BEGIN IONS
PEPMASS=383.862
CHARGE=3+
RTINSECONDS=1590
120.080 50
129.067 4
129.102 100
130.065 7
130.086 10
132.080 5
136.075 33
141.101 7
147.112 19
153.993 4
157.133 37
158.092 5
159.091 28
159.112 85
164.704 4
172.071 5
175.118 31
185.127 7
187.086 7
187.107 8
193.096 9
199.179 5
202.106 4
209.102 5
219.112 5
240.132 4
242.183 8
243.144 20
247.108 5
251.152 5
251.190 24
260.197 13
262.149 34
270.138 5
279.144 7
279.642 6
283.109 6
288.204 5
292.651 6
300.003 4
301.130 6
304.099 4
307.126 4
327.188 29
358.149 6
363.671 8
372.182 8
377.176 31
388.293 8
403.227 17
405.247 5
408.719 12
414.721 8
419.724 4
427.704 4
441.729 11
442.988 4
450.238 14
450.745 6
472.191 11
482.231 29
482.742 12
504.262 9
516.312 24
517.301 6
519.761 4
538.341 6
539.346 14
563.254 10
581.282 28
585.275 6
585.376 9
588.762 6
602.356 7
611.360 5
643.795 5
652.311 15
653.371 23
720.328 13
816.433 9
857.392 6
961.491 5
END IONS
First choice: SVM(ox)YHILDR
Probability correct: 0.99
Intensity explained: 25%; Cleavages seen: 6 of 8; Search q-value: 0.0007; Protein's organism: Caenorhabditis elegans
Peak annotations: 136.075 Imm-Y | 158.092 y1-NH3 | 159.112 a2 | 175.118 y1 | 187.107 b2 | 327.188 y5++ | 403.227 y3 | 408.719 y6++ | 516.312 y4 | 653.371 y5 | 816.433 y6

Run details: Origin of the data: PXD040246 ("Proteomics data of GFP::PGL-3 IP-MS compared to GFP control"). The sample analysed here came from Caenorhabditis elegans. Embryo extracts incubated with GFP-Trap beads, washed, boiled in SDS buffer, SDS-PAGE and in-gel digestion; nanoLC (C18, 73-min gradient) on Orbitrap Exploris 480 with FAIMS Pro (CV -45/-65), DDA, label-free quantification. Sample details: material: embryos; treatment: heat stress (26 °C); extract: GFP-Trap immunoprecipitation. Cleaved with trypsin. These are HCD spectra acquired on Orbitrap Exploris 480.